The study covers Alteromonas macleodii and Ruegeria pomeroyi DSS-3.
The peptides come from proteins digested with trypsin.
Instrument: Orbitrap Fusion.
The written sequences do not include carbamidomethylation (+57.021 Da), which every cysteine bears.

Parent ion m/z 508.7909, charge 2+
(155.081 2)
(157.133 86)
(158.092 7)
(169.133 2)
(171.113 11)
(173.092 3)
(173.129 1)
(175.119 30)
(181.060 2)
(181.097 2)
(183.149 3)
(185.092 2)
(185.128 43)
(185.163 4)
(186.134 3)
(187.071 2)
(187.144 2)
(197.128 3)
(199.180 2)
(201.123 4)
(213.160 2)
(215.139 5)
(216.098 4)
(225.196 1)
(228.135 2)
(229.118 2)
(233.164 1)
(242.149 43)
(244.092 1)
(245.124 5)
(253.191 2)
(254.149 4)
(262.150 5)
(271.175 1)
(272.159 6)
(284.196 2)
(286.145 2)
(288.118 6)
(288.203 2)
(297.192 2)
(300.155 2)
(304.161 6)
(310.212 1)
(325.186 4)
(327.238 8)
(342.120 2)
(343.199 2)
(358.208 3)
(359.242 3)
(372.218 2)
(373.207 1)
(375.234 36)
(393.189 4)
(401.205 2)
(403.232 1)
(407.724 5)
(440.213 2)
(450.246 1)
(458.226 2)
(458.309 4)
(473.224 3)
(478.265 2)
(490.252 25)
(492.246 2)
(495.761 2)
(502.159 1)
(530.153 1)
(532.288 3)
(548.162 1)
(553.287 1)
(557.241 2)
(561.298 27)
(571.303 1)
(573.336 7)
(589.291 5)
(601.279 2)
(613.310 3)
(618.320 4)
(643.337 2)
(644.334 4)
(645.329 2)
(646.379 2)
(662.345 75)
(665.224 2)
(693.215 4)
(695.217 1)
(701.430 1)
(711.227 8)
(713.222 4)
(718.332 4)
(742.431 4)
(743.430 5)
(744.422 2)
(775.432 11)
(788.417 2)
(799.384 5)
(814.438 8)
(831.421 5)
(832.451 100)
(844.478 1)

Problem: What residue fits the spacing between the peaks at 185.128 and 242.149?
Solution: Spacing 57.021 -> glycine (G), residue mass 57.021.

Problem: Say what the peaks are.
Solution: 175.119 = y1 +R | 262.150 = y2 +S | 375.234 = y3 +L | 561.298 = y5 +AD | 662.345 = y6 +T | 775.432 = y7 +L | 832.451 = y8 +G | 185.128 = b2 +AL | 242.149 = b3 +G | 158.092 = y1-NH3 | 245.124 = y2-NH3 | 358.208 = y3-NH3 | 644.334 = y6-H2O | 814.438 = y8-H2O | 407.724 = y8-H2O^2 | 157.133 = a2 | 155.081 = int TA-H2O | 171.113 = int LG | 173.092 = int TA | 173.129 = int LS-CO | 187.071 = int AD | 187.144 = int LT-CO | 197.128 = int LT-H2O | 201.123 = int LS | 215.139 = int LT | 229.118 = int DL | 254.149 = int GLT-H2O | 272.159 = int GLT | 284.196 = int LGL | 288.118 = int TAD | 300.155 = int ADL | 343.199 = int GLTA | 401.205 = int LTAD | 186.134 = b2 isotope

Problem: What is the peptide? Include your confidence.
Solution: ALGLTADLSR
ID confidence: 0.99
Could also be: n/a

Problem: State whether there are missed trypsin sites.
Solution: No missed cleavages.